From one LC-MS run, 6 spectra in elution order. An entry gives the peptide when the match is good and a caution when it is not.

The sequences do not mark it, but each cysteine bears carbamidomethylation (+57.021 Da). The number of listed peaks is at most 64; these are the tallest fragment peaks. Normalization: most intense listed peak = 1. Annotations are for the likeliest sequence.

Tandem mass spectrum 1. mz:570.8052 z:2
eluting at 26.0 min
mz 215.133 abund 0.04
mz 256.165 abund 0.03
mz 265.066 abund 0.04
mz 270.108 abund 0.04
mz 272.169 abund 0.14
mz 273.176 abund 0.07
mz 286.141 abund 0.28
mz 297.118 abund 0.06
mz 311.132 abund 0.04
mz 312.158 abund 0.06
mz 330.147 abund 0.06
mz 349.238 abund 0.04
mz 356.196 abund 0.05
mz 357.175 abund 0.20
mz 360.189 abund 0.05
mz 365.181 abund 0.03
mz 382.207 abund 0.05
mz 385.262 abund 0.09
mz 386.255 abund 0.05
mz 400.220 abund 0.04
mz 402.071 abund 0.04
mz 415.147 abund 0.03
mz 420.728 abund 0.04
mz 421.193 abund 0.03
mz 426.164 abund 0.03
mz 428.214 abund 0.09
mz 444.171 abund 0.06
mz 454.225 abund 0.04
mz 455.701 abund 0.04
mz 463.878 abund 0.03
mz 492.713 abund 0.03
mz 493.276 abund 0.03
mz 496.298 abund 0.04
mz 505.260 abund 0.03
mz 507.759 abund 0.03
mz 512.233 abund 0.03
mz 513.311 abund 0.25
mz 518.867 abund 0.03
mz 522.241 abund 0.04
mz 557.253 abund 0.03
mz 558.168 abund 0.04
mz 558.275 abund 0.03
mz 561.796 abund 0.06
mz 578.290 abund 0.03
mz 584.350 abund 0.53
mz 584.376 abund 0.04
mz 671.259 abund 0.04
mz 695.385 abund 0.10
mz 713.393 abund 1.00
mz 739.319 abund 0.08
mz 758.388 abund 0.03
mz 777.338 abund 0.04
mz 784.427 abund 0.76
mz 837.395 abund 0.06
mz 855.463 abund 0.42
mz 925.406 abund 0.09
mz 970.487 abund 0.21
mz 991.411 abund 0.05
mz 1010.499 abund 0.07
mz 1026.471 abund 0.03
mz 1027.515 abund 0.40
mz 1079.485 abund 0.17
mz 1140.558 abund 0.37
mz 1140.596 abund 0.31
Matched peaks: y2+ +PR at 272.169, y3+ +L at 385.262, y4+ +Q at 513.311, y5+ +A at 584.350, y6+ +E at 713.393, y7+ +A at 784.427, y8+ +A at 855.463, y9+ +D at 970.487, y10+ +G at 1027.515, b3+ +LGD at 286.141, b4+ +A at 357.175, b5+ +A at 428.214, b6+ +E at 557.253, y6-H2O+ at 695.385, y10-NH3+ at 1010.499, y10-H2O++ at 505.260, b8-NH3+ at 739.319, a5+ at 400.220, prec-H2O++ at 561.796, prec+ at 1140.596
Ranked matches:
#1 LGDAAEAQLPR (prob. 0.99)
Theoretical neutral mass: 1139.5935 Da
Neutral mass: 1139.596 Da

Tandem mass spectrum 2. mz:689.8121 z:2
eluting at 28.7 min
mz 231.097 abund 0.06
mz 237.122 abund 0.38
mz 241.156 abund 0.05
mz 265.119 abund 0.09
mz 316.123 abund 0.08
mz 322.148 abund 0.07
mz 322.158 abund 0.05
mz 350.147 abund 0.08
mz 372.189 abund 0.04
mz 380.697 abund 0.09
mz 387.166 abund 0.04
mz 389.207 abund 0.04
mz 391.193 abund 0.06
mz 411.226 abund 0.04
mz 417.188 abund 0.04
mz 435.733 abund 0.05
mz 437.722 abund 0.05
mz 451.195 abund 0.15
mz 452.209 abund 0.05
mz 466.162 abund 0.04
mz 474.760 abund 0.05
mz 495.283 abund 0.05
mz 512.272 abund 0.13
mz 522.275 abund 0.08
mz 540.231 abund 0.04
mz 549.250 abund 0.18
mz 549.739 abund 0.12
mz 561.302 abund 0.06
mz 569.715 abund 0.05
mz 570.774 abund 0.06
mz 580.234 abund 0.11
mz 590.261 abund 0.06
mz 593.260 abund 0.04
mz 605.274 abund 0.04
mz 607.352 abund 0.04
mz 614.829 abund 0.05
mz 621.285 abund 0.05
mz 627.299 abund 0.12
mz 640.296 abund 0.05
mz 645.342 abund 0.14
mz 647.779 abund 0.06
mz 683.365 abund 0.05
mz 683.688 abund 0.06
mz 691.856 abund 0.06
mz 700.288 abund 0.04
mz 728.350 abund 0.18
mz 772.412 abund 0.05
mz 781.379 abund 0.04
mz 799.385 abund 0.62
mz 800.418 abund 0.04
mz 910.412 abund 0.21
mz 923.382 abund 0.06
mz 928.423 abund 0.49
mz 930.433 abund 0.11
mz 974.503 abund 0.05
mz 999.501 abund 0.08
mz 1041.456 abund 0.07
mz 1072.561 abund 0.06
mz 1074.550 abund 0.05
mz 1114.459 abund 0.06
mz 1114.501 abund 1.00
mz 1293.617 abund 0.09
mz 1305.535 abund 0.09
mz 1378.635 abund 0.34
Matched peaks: y3+ +YTK at 411.226, y4+ +T at 512.272, y5+ +D at 627.299, y6+ +T at 728.350, y7+ +A at 799.385, y8+ +E at 928.423, y9+ +W at 1114.501, b2+ +TY at 265.119, b3+ +W at 451.195, b4+ +E at 580.234, y7-H2O+ at 781.379, y7-H2O++ at 391.193, y8-H2O+ at 910.412, y9-NH3++ at 549.250, a2+ at 237.122, internal YW-CO at 322.158, internal YW at 350.147, internal WEA at 387.166
Ranked matches:
#1 TYWEATDTYTK (prob. 0.99)
Theoretical neutral mass: 1377.6089 Da
Neutral mass: 1377.610 Da

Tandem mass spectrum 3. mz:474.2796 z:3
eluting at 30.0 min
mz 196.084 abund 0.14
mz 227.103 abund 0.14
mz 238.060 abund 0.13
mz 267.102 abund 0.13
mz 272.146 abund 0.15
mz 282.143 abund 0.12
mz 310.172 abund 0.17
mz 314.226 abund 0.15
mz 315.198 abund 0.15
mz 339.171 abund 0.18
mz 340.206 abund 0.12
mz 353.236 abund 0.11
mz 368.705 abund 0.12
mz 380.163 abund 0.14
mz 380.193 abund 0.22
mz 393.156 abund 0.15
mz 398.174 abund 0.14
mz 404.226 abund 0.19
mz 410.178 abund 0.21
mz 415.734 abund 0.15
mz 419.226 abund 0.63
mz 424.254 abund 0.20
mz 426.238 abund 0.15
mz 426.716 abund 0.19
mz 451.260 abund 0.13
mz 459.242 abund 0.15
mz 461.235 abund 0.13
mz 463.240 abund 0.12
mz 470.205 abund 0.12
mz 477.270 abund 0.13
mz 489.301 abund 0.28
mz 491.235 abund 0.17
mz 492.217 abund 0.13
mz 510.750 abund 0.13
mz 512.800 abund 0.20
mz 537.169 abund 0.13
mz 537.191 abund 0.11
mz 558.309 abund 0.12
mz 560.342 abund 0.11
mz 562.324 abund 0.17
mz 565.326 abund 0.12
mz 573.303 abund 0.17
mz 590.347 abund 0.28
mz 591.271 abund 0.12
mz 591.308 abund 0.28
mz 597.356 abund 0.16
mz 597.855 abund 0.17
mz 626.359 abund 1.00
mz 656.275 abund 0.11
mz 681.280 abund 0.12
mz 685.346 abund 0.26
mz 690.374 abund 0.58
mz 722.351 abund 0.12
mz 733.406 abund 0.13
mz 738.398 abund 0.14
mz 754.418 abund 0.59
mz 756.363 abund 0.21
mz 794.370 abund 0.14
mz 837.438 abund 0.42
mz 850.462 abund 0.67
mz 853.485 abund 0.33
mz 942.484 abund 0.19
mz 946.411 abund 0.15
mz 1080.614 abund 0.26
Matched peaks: y5+ at 489.301, y6+ +H at 626.359, y7+ +Q at 754.418, y8+ +V at 853.485, y11+ +GGL at 1080.614, y12++ +L at 597.356, y7-H2O++ at 368.705, internal QHGS at 410.178, y12++ iso1 at 597.855
Ranked matches:
#1 VQLGGLVQHGSVVK (prob. 0.90)
Theoretical neutral mass: 1419.8198 Da
Neutral mass: 1419.817 Da

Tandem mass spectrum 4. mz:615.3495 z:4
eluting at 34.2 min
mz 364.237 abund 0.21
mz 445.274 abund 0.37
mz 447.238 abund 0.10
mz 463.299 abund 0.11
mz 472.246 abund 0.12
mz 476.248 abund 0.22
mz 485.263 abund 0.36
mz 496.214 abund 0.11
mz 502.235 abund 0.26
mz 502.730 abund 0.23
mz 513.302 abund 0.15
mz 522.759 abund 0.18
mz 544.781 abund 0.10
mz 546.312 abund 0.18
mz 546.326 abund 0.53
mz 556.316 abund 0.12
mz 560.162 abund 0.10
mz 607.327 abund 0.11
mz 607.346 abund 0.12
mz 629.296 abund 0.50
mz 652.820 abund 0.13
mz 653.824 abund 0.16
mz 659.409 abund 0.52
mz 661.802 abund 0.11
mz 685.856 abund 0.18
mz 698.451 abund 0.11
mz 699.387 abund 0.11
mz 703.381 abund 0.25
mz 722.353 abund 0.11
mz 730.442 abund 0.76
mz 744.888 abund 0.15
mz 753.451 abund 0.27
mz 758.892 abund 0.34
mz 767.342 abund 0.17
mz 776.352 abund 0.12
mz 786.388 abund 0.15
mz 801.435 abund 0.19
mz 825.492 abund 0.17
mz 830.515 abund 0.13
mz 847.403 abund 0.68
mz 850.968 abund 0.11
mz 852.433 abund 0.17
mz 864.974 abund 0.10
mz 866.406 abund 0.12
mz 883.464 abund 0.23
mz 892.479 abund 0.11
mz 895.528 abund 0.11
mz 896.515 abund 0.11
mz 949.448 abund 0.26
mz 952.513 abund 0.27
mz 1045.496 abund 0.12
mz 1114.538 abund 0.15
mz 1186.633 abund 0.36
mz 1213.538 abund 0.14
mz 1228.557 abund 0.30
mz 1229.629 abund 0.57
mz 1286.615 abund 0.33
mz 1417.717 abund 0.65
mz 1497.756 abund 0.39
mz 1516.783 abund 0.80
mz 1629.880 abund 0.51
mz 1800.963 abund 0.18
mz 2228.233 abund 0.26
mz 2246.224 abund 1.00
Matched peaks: y5+ at 445.274, y6+ +T at 546.326, y7+ +L at 659.409, y8+ +A at 730.442, y23+ at 2246.224, b10+ at 952.513, b12+ +PH at 1186.633, b15+ +TTQ at 1516.783, b15++ at 758.892, b16+ +I at 1629.880, b17++ +V at 864.974, y23-H2O+ at 2228.233, b14-H2O++ at 685.856
Ranked matches:
#1 VIGERPAGATPHTTQIVALTAGAVK (prob. 0.90)
Theoretical neutral mass: 2457.3704 Da
Neutral mass: 2457.369 Da

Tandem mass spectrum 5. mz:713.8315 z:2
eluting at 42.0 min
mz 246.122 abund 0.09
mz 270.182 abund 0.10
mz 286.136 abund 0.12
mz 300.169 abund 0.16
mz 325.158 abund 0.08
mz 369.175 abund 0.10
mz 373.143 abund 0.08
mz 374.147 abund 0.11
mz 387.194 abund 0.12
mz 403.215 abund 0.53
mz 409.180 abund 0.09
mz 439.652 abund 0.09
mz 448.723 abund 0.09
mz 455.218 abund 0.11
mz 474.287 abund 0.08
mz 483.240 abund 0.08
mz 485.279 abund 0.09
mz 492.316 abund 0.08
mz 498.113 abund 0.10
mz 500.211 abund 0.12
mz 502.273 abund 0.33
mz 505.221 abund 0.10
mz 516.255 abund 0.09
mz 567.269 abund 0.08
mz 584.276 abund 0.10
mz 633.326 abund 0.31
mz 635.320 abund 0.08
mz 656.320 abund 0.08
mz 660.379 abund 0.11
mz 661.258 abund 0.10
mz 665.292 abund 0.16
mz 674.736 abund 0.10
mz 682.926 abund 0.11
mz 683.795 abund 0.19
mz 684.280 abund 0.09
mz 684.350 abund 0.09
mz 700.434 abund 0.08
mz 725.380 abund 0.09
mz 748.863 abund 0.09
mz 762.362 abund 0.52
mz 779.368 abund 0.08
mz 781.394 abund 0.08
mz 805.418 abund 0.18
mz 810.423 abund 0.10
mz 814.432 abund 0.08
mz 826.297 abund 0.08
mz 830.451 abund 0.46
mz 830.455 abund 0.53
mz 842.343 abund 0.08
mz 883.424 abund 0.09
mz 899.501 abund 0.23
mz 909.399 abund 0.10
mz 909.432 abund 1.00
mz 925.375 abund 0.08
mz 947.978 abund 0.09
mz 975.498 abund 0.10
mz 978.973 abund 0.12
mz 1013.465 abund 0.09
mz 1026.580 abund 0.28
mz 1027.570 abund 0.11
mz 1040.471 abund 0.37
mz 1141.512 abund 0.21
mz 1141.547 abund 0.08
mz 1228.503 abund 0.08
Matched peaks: y3+ +PMR at 403.215, y4+ +V at 502.273, y5+ +M at 633.326, y6+ +E at 762.362, y7+ +F at 909.432, y7++ at 455.218, y8+ +M at 1040.471, y9+ +T at 1141.512, b3+ +ADV at 286.136, b4+ +T at 387.194, b6+ +MF at 665.292, b8+ +EM at 925.375, b4-H2O+ at 369.175, b5-H2O+ at 500.211
Ranked matches:
#1 ADVTMFEMVPMR (prob. 0.99)
Theoretical neutral mass: 1425.6455 Da
Neutral mass: 1425.648 Da

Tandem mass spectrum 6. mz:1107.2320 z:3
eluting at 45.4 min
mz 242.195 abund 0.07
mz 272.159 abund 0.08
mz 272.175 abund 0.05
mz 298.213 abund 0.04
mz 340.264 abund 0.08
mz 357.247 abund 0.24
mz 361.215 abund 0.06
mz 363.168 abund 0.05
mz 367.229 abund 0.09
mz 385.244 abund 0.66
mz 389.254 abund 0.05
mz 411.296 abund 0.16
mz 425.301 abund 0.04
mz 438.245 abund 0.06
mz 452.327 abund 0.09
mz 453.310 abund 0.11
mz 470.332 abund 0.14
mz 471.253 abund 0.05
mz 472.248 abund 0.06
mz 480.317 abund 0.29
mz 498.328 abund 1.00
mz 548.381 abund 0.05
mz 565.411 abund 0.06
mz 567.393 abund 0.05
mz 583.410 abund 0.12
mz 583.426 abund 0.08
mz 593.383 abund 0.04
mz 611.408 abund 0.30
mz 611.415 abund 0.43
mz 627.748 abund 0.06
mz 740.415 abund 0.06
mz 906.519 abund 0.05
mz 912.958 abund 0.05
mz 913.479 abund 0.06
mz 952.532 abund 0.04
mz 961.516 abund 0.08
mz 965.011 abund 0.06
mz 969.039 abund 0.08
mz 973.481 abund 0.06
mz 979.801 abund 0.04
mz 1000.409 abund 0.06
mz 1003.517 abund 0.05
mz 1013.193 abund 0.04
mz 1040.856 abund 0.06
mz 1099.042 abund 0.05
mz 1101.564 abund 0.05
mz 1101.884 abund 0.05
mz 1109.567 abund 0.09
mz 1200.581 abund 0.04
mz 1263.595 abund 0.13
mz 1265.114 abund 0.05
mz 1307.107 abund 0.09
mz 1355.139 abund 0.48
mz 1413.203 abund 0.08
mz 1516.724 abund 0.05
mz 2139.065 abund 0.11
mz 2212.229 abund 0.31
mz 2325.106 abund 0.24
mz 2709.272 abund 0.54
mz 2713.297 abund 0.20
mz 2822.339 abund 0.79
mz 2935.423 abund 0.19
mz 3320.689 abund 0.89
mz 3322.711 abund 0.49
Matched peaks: y17++ at 912.958, y21+ at 2139.065, y23+ +GE at 2325.106, y27+ at 2709.272, y27++ at 1355.139, y28+ +L at 2822.339, y29+ +I at 2935.423, b3+ +LSA at 272.159, b4+ +L at 385.244, b5+ +I at 498.328, b6+ +L at 611.415, b4-H2O+ at 367.229, b5-H2O+ at 480.317, b9-H2O+ at 906.519, a4+ at 357.247, a5+ at 470.332, prec-NH3+++ at 1101.564, internal ALI at 298.213, internal ALIL at 411.296
Ranked matches:
#1 LSALILPSEAGEGGAEDAALFSSSGRPSLFDVR (prob. 0.60)
Neutral mass: 3318.674 Da

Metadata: The sample is from Caulobacter vibrioides NA1000. Sample details: strain: NA1000; material: whole cells. Digestion protease: trypsin. Instrument for these spectra: timsTOF Pro.